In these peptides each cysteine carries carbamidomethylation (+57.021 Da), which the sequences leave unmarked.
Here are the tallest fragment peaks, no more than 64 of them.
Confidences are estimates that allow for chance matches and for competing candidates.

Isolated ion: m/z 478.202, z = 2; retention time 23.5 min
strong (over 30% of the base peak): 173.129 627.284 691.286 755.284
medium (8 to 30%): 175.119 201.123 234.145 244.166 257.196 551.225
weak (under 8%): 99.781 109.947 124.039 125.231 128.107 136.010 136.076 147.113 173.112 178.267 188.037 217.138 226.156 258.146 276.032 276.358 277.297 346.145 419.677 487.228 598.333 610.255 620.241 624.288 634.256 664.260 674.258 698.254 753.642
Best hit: SIGM[Oxidation]NM[Oxidation]DR
ID confidence: 0.98
Alternative assignments: -
PTMs: oxidation on M4 and oxidation on M6
Formula: C35H62N12O15S2
Backbone bonds with an ion: 4 of 7
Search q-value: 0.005
Protein: Cytochrome c oxidase subunit 1 (COI, A0A0G3ZI73)
Peaks accounted for:
ion	m/z
a2+	173.129
y1+	175.119
b2+	201.123
b3+	258.146
y4-CH4SO+	487.228
y4+	551.225
y6-CH4SO+	691.286
y5+	698.254
y6+	755.284

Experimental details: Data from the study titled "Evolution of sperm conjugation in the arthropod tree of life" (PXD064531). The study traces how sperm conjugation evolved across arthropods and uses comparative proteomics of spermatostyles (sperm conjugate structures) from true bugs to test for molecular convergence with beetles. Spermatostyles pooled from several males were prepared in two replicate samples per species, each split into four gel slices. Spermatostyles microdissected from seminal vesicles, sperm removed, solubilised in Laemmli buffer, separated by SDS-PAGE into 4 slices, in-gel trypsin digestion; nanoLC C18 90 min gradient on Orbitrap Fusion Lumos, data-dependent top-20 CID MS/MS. Conditions of this sample: organism: Lepyronia quadrangularis; material: spermatostyles (pooled from several males); extract: SDS-PAGE gel slice, in-gel tryptic digest; fraction: gel slice 4. enzyme=trypsin. Note that the instrument was Orbitrap Fusion Lumos.